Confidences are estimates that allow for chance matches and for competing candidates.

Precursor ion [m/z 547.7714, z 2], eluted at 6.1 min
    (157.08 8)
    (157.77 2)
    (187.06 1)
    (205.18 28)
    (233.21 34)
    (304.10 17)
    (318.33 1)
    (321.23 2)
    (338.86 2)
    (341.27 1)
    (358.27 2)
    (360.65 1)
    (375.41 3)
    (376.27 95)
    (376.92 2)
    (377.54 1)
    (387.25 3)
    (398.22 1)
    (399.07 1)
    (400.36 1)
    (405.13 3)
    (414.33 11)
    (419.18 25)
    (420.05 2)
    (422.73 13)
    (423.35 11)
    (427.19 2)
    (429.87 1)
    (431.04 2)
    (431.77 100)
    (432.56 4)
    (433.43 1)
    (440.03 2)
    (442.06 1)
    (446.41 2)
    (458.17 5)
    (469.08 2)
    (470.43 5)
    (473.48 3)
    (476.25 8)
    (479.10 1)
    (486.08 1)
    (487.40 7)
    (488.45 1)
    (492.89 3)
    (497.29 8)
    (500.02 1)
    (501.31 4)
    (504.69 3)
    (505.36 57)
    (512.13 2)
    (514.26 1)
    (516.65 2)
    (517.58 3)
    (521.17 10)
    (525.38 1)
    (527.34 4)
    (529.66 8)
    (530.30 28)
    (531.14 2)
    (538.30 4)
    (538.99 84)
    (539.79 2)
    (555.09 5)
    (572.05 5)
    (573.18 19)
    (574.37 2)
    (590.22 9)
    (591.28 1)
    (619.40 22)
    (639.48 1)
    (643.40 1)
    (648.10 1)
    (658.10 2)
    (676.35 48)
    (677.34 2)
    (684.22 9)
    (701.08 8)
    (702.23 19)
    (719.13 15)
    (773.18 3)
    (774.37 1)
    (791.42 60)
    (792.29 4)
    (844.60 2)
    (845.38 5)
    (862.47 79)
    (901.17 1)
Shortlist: {"TMADGNEK(+229.16)": "almost certain"}
PTMs: a TMT 6/10/11-plex tag on K8
Error: +0.5 ppm
Bonds covered: 7 of 7
Ion assignments: 205.18 (a2), 233.21 (b2), 304.10 (b3), 358.27 (y1-H2O), 376.27 (y1), 419.18 (b4), 420.05 (b4 isotope), 422.73 (y6-H2O 2+), 431.77 (y6 2+), 458.17 (b5-H2O), 476.25 (b5), 487.40 (y2-H2O), 488.45 (y2-H2O isotope), 497.29 (y7 2+), 505.36 (y2), 538.99 (precursor-H2O 2+), 573.18 (b6-NH3), 574.37 (b6-NH3 isotope), 590.22 (b6), 591.28 (b6 isotope), 619.40 (y3), 676.35 (y4), 677.34 (y4 isotope), 702.23 (b7-NH3), 719.13 (b7), 791.42 (y5), 792.29 (y5 isotope), 845.38 (y6-NH3), 862.47 (y6)

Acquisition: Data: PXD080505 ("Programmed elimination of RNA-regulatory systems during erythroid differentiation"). Species listed for the study: Homo sapiens and Mus musculus. The protein sample was treated with trypsin for digestion. Tandem mass spectra were obtained by CID. Fragment tolerance: 0.5 m/z.